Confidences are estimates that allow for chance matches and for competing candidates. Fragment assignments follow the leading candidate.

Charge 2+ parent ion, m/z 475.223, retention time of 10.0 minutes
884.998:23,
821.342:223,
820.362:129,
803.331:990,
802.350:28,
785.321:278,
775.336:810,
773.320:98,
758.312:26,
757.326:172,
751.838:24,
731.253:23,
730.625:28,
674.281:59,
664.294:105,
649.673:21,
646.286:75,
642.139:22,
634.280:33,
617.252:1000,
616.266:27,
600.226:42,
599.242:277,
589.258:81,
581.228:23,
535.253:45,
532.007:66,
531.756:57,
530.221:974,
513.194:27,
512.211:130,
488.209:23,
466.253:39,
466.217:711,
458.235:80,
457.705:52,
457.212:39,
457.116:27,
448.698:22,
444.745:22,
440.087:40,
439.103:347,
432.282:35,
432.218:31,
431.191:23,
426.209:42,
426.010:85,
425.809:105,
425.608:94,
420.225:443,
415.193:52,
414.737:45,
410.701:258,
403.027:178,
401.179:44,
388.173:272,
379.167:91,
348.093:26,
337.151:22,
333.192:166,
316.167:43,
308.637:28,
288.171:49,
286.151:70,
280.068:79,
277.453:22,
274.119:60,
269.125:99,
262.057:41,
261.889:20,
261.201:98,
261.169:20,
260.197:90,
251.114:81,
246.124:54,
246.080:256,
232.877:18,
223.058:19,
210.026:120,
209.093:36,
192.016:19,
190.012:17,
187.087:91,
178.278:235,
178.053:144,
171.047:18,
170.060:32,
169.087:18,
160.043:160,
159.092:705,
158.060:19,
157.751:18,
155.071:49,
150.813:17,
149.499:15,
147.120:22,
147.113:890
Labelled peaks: 147.113: y1, 159.092: imm W, 246.124: internal SW-CO, 269.125: b2-NH3, 274.119: internal SW, 286.151: b2, 316.167: y2-NH3, 333.192: y2, 401.179: internal RED, 410.701: y6++, 415.193: b3, 420.225: y3, 466.217: prec-H2O++, 488.209: internal REDS, 512.211: b4-H2O, 513.194: b4-NH3, 530.221: b4, 535.253: y4, 589.258: a5, 599.242: b5-H2O, 600.226: b5-NH3, 617.252: b5, 646.286: y5-H2O, 664.294: y5, 775.336: a6, 785.321: b6-H2O, 803.331: b6
Interpretation: EREDSWK
Confidence: confident
Mods: none
Formula: C40H60N12O15
Explained intensity: 65%
Backbone bonds with an ion: 6 of 6
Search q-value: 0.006
Source protein: Trinucleotide repeat-containing gene 6B protein (TNRC6B, Q9UPQ9)
Location: 452-458
Organism: Homo sapiens
Measured neutral mass: 948.431 Da

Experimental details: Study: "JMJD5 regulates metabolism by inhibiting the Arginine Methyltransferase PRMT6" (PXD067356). Species listed for the study: Homo sapiens and Mus musculus. Sample details: genotype: JMJD5 wild type. Proteolysis was carried out with trypsin. Recorded with HCD fragmentation (instrument: Orbitrap Fusion Lumos).